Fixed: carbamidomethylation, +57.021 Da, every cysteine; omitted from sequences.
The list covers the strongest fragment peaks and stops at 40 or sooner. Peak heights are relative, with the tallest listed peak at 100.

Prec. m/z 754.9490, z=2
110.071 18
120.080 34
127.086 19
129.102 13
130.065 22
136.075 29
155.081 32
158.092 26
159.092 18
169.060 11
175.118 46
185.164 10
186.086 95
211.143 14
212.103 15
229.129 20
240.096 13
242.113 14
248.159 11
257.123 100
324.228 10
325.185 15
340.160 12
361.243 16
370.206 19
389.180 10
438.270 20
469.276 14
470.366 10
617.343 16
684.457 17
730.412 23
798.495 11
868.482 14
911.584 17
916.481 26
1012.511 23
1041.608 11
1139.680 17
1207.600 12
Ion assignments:
ion	m/z
y2	248.16
y3	361.24
y6	684.46
y7	798.50
y8	911.58
y10	1139.68
b2	186.09
b3	257.12
b4	370.21
b5	469.28
y1-H2O	129.10
b2-NH3	169.06
b3-NH3	240.10
a2	158.09
a3	229.13
int. PL	211.14
int. NP	212.10
int. PLI	324.23
int. INP	325.19
int. INPL	438.27
Suggested sequence: NAALVEINPLIITK, very likely
Chemical formula: C69H121N17O20
Precursor error: -9.2 ppm
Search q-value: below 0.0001
Protein match: Succinate--CoA ligase [ADP-forming] subunit beta (sucC, A0A0K2G945)
Position in protein: 195-208
Organism: Nitrospira moscoviensis
Neutral mass: 1507.883 Da

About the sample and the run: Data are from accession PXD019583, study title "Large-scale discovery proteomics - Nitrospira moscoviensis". Taxonomy: Nitrospira moscoviensis. Experimental condition: run type: fraction series; strain: M-1; genome: NZ_CP011801.1; material: cells; medium: NOB mineral salts medium with nitrite; setting: membrane bioreactor, steady state; extract: soluble protein fraction, high pH reversed-phase fractionated; fraction: high pH fraction 8. Protease for the digest: trypsin. The data come from Q Exactive.